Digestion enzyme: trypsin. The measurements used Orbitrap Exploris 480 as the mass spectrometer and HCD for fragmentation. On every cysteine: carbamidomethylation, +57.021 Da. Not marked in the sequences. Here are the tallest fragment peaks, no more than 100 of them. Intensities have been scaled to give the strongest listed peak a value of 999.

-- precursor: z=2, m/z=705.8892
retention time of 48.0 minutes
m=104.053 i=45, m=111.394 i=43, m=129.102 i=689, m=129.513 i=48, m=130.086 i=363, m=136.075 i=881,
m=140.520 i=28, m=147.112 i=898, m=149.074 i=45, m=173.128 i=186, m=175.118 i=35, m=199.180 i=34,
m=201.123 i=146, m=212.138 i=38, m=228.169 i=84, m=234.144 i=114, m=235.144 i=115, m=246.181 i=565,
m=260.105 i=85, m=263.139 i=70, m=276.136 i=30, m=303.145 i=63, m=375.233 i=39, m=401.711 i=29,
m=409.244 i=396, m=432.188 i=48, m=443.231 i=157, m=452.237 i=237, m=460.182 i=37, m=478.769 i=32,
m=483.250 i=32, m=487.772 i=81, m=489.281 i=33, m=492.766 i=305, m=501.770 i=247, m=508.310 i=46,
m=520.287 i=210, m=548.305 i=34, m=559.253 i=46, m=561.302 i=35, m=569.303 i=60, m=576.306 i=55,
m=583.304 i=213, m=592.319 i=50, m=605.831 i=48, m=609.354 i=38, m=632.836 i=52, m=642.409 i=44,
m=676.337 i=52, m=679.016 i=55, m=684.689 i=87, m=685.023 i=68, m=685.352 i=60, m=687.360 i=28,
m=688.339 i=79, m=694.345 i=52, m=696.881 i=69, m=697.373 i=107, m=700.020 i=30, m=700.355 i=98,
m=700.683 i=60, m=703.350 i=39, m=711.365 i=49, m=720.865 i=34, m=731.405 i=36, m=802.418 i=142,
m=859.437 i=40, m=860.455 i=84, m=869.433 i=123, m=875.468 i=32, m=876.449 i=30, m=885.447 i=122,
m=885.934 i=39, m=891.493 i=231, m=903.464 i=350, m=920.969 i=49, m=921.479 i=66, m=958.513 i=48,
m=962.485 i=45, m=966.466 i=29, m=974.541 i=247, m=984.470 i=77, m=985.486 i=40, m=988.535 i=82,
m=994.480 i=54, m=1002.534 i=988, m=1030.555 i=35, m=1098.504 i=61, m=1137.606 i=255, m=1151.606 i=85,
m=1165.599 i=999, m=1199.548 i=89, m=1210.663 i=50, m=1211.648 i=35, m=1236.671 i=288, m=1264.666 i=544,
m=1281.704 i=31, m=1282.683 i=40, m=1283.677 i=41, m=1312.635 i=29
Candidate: SLYRPGQTVYVK
P(correct): 99%
Next best: n/a
PTMs: none
Formula: C65H103N17O18
Explained intensity: 75%
Backbone bonds with an ion: 7 of 11
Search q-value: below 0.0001
Neutral mass: 1409.764 Da
Stretches of unproven order: S1-L2, Y3-R4, P5-Q7
Annotated peaks: 129.10 -> y1-H2O | 130.09 -> y1-NH3 | 136.08 -> Imm-Y | 147.11 -> y1 | 173.13 -> a2 | 201.12 -> b2 | 228.17 -> y2-H2O | 235.14 -> VY-CO internal | 246.18 -> y2 | 263.14 -> VY internal | 401.71 -> b7++ | 409.24 -> y3 | 443.23 -> b8-H2O++ | 452.24 -> b8++ | 492.77 -> b9-H2O++ | 501.77 -> b9++ | 508.31 -> y4 | 520.29 -> b4 | 583.30 -> b10++ | 605.83 -> y10++ | 609.35 -> y5 | 632.84 -> b11++ | 696.88 -> precursor-H2O++ | 697.37 -> precursor-NH3++ | 802.42 -> b7 | 875.47 -> a8 | 891.49 -> y8 | 903.46 -> b8 | 974.54 -> a9 | 1002.53 -> b9 | 1137.61 -> a10 | 1165.60 -> b10 | 1210.66 -> y10 | 1236.67 -> a11 | 1264.67 -> b11
Apparently also in the isolation window: KM(+15.99)ATIDKLTNDGTYSNLSK, 3+, precursor 706.02. Ions: 234.14 -> y2 | 276.14 -> b2 | 548.31 -> y5 | 561.30 -> b5 | 676.34 -> b6 | 711.37 -> y6 | 869.43 -> y8 | 1098.50 -> y10 | 1199.55 -> y11 | 1312.64 -> y12